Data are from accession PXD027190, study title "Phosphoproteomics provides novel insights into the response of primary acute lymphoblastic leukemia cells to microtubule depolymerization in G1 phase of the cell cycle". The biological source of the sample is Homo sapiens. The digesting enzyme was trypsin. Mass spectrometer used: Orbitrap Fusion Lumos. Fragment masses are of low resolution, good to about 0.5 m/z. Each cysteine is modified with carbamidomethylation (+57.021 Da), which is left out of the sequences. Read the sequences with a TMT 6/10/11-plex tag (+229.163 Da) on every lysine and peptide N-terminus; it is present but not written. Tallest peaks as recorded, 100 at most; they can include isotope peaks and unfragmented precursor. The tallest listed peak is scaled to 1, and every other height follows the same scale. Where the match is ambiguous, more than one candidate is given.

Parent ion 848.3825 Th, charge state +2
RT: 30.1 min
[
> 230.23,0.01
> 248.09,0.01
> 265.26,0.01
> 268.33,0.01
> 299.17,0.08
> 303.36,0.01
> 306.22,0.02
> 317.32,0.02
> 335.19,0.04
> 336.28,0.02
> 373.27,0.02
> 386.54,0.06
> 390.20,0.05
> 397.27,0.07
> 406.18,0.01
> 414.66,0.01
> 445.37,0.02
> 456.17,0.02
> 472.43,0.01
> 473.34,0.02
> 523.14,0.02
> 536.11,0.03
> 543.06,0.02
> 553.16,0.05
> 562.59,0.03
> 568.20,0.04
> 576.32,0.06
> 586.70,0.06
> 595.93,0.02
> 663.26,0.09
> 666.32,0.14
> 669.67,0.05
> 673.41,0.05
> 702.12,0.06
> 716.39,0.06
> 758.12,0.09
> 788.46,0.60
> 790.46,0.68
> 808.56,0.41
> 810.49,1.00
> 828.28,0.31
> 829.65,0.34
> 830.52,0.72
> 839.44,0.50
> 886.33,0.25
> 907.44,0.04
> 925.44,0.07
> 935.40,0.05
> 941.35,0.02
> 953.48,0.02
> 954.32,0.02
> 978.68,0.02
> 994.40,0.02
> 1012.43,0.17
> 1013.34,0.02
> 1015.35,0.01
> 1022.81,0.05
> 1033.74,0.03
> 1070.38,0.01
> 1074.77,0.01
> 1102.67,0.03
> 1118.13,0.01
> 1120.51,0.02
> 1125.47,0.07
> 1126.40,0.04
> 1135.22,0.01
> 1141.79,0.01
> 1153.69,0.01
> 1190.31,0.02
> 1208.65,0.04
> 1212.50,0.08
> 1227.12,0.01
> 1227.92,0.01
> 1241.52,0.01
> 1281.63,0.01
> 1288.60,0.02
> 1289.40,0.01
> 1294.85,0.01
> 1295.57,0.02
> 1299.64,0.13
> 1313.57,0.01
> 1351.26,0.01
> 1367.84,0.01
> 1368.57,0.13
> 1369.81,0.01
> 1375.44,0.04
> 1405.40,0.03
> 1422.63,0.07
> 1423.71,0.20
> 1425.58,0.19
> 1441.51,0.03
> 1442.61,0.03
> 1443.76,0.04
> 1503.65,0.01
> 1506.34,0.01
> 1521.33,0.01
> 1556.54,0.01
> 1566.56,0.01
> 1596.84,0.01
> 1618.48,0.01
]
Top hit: S(+79.97)SSLSDFSWSQR (95%)
PTMs: phosphorylation on S1
Error: +0.0 ppm
Cleavages seen: 9 of 11
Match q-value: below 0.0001
From protein: Cytohesin-interacting protein (CYTIP, O60759)
Residues: 64-75
Taxon: Homo sapiens
Measured neutral mass: 1694.750 Da
Order not fixed by the main ion series: S10-R12
Peaks accounted for: 390.20 is y3, 397.27 is b1, 456.17 is a2, 473.34 is b3-H3PO4, 543.06 is a3, 553.16 is b3-H2O, 576.32 is y4, 663.26 is y5, 666.32 is b4-H2O, 673.41 is b5-H3PO4, 788.46 is b6-H3PO4, 810.49 is y6, 839.44 is prec-H2O²⁺, 886.33 is b6, 907.44 is y7-H2O, 925.44 is y7, 935.40 is b7-H3PO4, 994.40 is y8-H2O, 1012.43 is y8, 1013.34 is y8 iso1, 1125.47 is y9, 1126.40 is y9 iso1, 1208.65 is b9-H3PO4, 1212.50 is y10, 1295.57 is b10-H3PO4, 1299.64 is y11, 1375.44 is b10-H2O, 1423.71 is b11-H3PO4